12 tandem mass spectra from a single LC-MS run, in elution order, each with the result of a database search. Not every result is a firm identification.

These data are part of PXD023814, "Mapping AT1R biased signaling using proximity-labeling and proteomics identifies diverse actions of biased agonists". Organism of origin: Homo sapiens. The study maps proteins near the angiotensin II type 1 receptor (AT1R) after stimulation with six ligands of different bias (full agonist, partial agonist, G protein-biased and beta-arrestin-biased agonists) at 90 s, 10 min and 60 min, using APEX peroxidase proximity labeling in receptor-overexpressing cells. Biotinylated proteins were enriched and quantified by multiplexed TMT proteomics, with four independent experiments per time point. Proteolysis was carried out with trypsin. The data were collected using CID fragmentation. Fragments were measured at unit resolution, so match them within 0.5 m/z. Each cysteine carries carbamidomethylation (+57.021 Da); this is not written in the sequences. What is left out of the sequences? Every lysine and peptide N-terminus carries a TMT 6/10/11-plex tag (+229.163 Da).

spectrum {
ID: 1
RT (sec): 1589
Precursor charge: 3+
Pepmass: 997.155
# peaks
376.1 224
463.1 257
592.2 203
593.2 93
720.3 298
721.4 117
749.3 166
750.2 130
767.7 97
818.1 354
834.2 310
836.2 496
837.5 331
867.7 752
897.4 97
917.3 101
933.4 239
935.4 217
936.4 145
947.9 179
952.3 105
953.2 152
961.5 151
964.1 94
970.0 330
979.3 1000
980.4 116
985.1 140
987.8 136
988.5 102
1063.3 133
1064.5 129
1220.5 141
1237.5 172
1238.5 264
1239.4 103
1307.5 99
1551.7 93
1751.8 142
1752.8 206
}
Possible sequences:
1. ENEFSPTNSTSQTVSSGATNGAESK with an M+1 precursor (prob. 98%)
Calculated monoisotopic mass: 2987.4362 Da; Taxon: Homo sapiens; Precursor neutral mass: 2988.443 Da (M+1 peak)
Fragment annotation:
* 376.1 = y(1)
* 463.1 = y(2)
* 592.2 = y(3)
* 720.3 = y(5)
* 834.2 = y(6)
* 935.4 = y(7)
* 1063.3 = y(9)
* 1237.5 = y(11)
* 749.3 = b(4)
* 836.2 = b(5)
* 933.4 = b(6)
* 1551.7 = b(12)
* 1751.8 = b(14)
* 1307.5 = b(24)++
* 917.3 = y(7)-H2O
* 988.5 = y(8)-H2O
* 1220.5 = y(11)-NH3
* 767.7 = b(12)-H2O++ or b(12)-NH3++
* 818.1 = b(13)-H2O++ or y(15)-H2O++
* 593.2 = y(3) M+1
* 721.4 = y(5) M+1
* 936.4 = y(7) M+1

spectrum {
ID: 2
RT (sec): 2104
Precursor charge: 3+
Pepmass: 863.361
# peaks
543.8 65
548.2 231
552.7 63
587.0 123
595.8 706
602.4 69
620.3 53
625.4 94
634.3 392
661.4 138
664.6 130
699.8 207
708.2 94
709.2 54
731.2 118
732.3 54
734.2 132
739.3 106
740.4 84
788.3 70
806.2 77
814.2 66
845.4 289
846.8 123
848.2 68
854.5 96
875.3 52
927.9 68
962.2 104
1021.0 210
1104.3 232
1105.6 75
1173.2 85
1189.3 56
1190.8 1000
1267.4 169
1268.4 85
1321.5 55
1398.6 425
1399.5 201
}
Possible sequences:
1. EDQEGSGGDYMPMNNWGSGN[+0.9840]GR (prob. 85%)
2. other (prob. 15%)
Calculated monoisotopic mass: 2587.0543 Da; Taxon: Homo sapiens; Precursor neutral mass: 2587.061 Da
Fragment annotation:
* 548.2 = y(6)
* 734.2 = y(7)
* 848.2 = y(8)
* 962.2 = y(9)
* 595.8 = y(11)++
* 1321.5 = y(12)
* 661.4 = y(12)++
* 731.2 = b(4)
* 788.3 = b(5)
* 875.3 = b(6)
* 1104.3 = b(9)
* 552.7 = b(9)++
* 1267.4 = b(10)
* 634.3 = b(10)++
* 1398.6 = b(11)
* 699.8 = b(11)++
* 927.9 = b(15)++
* 1021.0 = b(16)++
* 739.3 = b(12)-H2O++
* 732.3 = b(4) M+1
* 1268.4 = b(10) M+1
* 1399.5 = b(11) M+1

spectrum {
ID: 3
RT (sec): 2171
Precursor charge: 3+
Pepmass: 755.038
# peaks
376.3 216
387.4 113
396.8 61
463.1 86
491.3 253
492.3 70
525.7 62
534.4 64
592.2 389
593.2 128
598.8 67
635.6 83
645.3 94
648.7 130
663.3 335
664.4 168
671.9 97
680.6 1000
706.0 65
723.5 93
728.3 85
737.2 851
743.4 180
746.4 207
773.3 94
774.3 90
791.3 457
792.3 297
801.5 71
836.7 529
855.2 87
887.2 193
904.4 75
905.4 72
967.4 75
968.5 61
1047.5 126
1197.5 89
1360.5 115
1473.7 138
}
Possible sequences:
1. VADYCEN[+0.9840]NYIQATDK (prob. 50%)
2. VADYCENN[+0.9840]YIQATDK (prob. 45%)
The doubt is over which residue is modified.
Taxon: Homo sapiens; Precursor neutral mass: 2262.092 Da
Fragment annotation (first sequence):
* 376.3 = y(1)
* 491.3 = y(2)
* 592.2 = y(3)
* 663.3 = y(4)
* 791.3 = y(5)
* 904.4 = y(6)
* 534.4 = y(7)++
* 648.7 = y(9)++
* 967.4 = b(6)
* 598.8 = b(8)++
* 680.6 = b(9)++
* 737.2 = b(10)++
* 836.7 = b(12)++
* 645.3 = y(4)-H2O
* 773.3 = y(5)-H2O
* 887.2 = b(13)++ or y(6)-NH3
* 492.3 = y(2) M+1
* 593.2 = y(3) M+1
* 664.4 = y(4) M+1
* 792.3 = y(5) M+1

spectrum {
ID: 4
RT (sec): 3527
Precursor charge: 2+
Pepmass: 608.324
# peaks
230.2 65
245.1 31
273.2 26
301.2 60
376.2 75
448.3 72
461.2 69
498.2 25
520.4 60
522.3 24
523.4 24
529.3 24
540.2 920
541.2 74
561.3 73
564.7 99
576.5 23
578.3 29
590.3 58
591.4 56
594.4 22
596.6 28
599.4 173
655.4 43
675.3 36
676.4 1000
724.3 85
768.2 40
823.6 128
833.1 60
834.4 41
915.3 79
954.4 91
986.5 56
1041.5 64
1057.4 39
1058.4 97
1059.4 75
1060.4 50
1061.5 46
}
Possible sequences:
1. AFIDFMSR (prob. 99%)
Calculated monoisotopic mass: 1214.6321 Da; Precursor neutral mass: 1214.633 Da
Fragment annotation:
* 540.2 = y(4)
* 655.4 = y(5)
* 301.2 = b(1)
* 448.3 = b(2)
* 561.3 = b(3)
* 676.4 = b(4)
* 823.6 = b(5)
* 954.4 = b(6)
* 1041.5 = b(7)
* 245.1 = y(2)-NH3
* 522.3 = y(4)-H2O
* 273.2 = a(1)
* 599.4 = precursor-H2O++
* 541.2 = y(4) M+1

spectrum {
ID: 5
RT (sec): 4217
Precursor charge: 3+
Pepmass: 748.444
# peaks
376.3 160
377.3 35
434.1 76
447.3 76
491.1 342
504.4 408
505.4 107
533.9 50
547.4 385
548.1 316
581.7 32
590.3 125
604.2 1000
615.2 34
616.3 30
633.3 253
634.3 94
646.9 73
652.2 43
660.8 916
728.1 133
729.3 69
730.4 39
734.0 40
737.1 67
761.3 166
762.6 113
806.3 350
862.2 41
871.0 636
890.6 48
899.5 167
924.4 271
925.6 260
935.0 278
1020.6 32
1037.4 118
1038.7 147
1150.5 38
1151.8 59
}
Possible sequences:
1. AITTLHNLLLYQEGAK (prob. 99%)
Calculated monoisotopic mass: 2242.3091 Da; Taxon: Homo sapiens; Precursor neutral mass: 2242.310 Da
Fragment annotation:
* 376.3 = y(1)
* 447.3 = y(2)
* 504.4 = y(3)
* 633.3 = y(4)
* 761.3 = y(5)
* 924.4 = y(6)
* 1037.4 = y(7)
* 1150.5 = y(8)
* 491.1 = b(7)++
* 547.4 = b(8)++
* 604.2 = b(9)++
* 660.8 = b(10)++
* 806.3 = b(12)++
* 871.0 = b(13)++
* 935.0 = b(15)++
* 615.2 = y(4)-H2O
* 377.3 = y(1) M+1
* 505.4 = y(3) M+1
* 634.3 = y(4) M+1

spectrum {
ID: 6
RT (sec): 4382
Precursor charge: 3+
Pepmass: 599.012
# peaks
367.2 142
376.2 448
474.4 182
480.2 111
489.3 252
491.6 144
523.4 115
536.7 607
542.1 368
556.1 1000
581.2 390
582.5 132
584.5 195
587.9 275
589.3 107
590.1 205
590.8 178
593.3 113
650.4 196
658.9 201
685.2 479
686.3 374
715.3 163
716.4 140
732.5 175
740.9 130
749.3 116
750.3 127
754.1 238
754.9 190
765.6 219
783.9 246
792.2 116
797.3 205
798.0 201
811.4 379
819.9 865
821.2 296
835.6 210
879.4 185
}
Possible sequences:
1. HLGLVPLEPGGWLR plus a sodium ion in place of a proton (+21.982 Da), site not determined (prob. 90%)
Taxon: Homo sapiens; Precursor neutral mass: 1794.014 Da
Fragment annotation:
* 685.2 = y(6)
* 715.3 = y(13)++
* 367.2 = b(1)
* 650.4 = b(4)
* 749.3 = b(5)
* 556.1 = b(8)++
* 811.4 = b(13)++
* 480.2 = b(2) or b(7)++

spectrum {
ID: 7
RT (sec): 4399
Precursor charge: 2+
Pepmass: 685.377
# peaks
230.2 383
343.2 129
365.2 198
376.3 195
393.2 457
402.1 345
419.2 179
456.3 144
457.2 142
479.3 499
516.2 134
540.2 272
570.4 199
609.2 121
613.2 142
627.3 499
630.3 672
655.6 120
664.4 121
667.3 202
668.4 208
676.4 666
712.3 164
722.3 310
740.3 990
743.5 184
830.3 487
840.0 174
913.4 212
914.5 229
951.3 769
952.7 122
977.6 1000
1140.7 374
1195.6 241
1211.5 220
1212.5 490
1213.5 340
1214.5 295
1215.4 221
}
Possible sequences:
1. YFSLPNPFR (prob. 99%)
Calculated monoisotopic mass: 1368.7393 Da; Taxon: Homo sapiens; Precursor neutral mass: 1368.739 Da
Fragment annotation:
* 419.2 = y(3)
* 630.3 = y(5)
* 743.5 = y(6)
* 830.3 = y(7)
* 977.6 = y(8)
* 393.2 = b(1)
* 540.2 = b(2)
* 627.3 = b(3)
* 740.3 = b(4)
* 951.3 = b(6)
* 1195.6 = b(8)
* 516.2 = y(4)-NH3
* 613.2 = y(5)-NH3
* 609.2 = b(3)-H2O
* 722.3 = b(4)-H2O
* 365.2 = a(1)
* 712.3 = a(4)
* 676.4 = precursor-H2O++

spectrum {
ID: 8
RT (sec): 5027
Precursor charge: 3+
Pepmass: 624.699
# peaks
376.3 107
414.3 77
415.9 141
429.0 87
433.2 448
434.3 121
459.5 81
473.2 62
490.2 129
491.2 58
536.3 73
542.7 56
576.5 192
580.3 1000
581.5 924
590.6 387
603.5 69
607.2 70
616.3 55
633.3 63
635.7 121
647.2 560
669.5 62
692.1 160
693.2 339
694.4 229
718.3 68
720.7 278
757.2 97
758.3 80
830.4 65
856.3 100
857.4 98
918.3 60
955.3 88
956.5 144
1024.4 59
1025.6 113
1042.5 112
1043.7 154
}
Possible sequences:
1. ALPDMVVSHLFGK (prob. 99%)
Calculated monoisotopic mass: 1871.0745 Da; Taxon: Homo sapiens; Precursor neutral mass: 1871.075 Da
Fragment annotation:
* 376.3 = y(1)
* 433.2 = y(2)
* 580.3 = y(3)
* 693.2 = y(4)
* 830.4 = y(5)
* 415.9 = y(5)++
* 459.5 = y(6)++
* 414.3 = b(2)
* 757.2 = b(5)
* 856.3 = b(6)
* 429.0 = b(6)++
* 955.3 = b(7)
* 1042.5 = b(8)
* 590.6 = b(9)++
* 647.2 = b(10)++
* 581.5 = b(9)-H2O++
* 720.7 = b(11)++ or y(11)-H2O++
* 434.3 = y(2) M+1

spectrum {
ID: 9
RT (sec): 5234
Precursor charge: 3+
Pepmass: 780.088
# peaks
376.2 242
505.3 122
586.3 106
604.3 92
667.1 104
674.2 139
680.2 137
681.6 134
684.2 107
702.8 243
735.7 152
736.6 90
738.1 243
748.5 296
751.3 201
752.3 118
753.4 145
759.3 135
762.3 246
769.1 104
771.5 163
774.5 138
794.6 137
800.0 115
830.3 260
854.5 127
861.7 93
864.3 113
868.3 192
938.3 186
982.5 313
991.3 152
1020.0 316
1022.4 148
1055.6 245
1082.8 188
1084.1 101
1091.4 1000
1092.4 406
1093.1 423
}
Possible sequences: not identified
Precursor neutral mass: 2337.242 Da

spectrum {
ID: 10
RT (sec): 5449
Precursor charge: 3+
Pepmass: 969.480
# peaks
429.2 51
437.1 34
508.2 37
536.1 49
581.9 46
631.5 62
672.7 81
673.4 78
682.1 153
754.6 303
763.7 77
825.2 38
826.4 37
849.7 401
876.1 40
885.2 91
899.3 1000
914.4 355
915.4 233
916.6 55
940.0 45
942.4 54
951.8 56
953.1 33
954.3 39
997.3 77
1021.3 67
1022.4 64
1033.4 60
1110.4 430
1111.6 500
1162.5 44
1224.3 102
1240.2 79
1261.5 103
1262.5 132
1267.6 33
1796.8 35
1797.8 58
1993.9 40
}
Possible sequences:
1. EEGPYEVEVTYDGVPVPGSPFPLEA (prob. 90%)
Calculated monoisotopic mass: 2905.4112 Da; Taxon: Homo sapiens; Precursor neutral mass: 2905.418 Da
Fragment annotation:
* 429.2 = y(4)
* 673.4 = y(6)
* 914.4 = y(9)
* 1110.4 = y(11)
* 1033.4 = b(7)
* 1162.5 = b(8)
* 581.9 = b(8)++
* 1261.5 = b(9)
* 849.7 = b(13)++
* 1796.8 = b(14)
* 899.3 = b(14)++
* 672.7 = b(10)-H2O++
* 915.4 = y(9) M+1

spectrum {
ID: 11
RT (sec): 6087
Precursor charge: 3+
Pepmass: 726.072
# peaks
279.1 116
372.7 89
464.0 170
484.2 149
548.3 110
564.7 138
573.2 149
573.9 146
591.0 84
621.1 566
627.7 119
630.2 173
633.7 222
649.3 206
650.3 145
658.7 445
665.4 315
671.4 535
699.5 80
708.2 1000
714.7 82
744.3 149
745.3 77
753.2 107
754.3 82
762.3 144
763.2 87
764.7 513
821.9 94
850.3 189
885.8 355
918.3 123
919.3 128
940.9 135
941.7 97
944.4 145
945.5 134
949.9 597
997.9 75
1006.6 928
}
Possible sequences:
1. GFNPVTVNSLGVLNGAQLF (prob. 90%)
Calculated monoisotopic mass: 2175.1891 Da; Taxon: Homo sapiens; Precursor neutral mass: 2175.194 Da
Fragment annotation:
* 279.1 = y(2)
* 649.3 = y(6)
* 762.3 = y(7)
* 918.3 = y(9)
* 548.3 = b(3)
* 744.3 = b(5)
* 944.4 = b(7)
* 573.2 = b(9)++
* 630.2 = b(10)++
* 658.7 = b(11)++
* 708.2 = b(12)++
* 764.7 = b(13)++
* 821.9 = b(14)++
* 850.3 = b(15)++
* 885.8 = b(16)++
* 949.9 = b(17)++
* 621.1 = b(10)-H2O++
* 997.9 = b(18)-NH3++
* 763.2 = y(7) M+1

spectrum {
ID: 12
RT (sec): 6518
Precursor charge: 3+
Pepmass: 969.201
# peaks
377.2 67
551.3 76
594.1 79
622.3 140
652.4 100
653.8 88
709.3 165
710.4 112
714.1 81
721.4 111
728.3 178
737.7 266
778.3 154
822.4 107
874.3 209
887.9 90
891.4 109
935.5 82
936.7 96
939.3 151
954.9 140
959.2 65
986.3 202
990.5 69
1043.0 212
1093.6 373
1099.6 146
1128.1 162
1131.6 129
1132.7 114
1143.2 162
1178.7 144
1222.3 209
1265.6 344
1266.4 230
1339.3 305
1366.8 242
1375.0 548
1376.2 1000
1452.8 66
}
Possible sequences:
1. FSSAVGLVTIVECCPVLLGPPLLGR with a sodium ion in place of a proton (+21.982 Da); the site is not settled (prob. 90%)
Taxon: Homo sapiens; Precursor neutral mass: 2904.581 Da
Fragment annotation:
* 652.4 = y(6)
* 709.3 = y(7)
* 822.4 = y(8)
* 935.5 = y(9)
* 1131.6 = y(11)
* 1093.6 = y(20)++
* 1265.6 = y(24)++
* 377.2 = b(1)
* 551.3 = b(3)
* 622.3 = b(4)
* 721.4 = b(5)
* 778.3 = b(6)
* 891.4 = b(7)
* 990.5 = b(8)
* 728.3 = b(12)++
* 887.9 = b(14)++
* 936.7 = b(15)++
* 986.3 = b(16)++
* 1043.0 = b(17)++
* 1128.1 = b(19)++
* 1132.7 = y(11) M+1